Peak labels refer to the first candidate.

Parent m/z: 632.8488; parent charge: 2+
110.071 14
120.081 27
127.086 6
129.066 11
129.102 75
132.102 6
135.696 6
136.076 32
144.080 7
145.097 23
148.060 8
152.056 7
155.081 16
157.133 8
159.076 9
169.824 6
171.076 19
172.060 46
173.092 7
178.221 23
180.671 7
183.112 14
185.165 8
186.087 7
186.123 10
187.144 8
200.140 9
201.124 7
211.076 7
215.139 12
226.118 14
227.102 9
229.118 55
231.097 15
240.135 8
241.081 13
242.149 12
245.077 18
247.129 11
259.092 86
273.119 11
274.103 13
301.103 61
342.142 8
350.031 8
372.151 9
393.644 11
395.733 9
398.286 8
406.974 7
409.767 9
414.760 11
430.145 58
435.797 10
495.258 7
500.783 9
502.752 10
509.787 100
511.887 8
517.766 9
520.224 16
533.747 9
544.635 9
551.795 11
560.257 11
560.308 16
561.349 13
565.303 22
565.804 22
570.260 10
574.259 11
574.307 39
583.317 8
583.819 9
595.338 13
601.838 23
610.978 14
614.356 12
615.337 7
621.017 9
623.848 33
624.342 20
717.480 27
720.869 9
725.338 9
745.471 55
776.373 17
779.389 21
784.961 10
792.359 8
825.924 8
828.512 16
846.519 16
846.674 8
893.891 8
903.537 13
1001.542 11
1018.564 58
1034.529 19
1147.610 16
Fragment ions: y2 +EV (247.129), y5 +TGD (520.224), b3 +RLK (398.286), b4 +Y (561.349), b6 +AL (745.471), b7 +T (846.519), b8 +G (903.537), b9 +D (1018.564), b9^2 (509.787), b10 +E (1147.610), b10^2 (574.307), y2-H2O (229.118), b7-H2O (828.512), b7-H2O^2 (414.760), b9-NH3 (1001.542), b9-H2O^2 (500.783), b10-H2O^2 (565.303), a6 (717.480), precursor-H2O^2 (623.848), TGD internal (274.103), imm(Y) (136.076), b10-H2O^2 isotope (565.804)
Possible peptides:
* RLKYALTGDEV, high
Elemental formula: C56H93N15O18
Theoretical neutral mass: 1263.6823 Da
Precursor error: +0.6 ppm
Matched intensity: 35%
Backbone bonds with an ion: 7 of 10
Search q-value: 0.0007
Neutral mass: 1263.683 Da

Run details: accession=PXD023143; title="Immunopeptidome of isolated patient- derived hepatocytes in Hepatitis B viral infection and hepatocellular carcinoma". Sample: Homo sapiens. Sample conditions: extract: HLA-I bound peptides (immunoprecipitation). A protease was not used on the sample before the peptides were measured. Fragmentation by HCD; spectra measured on Orbitrap Fusion Lumos.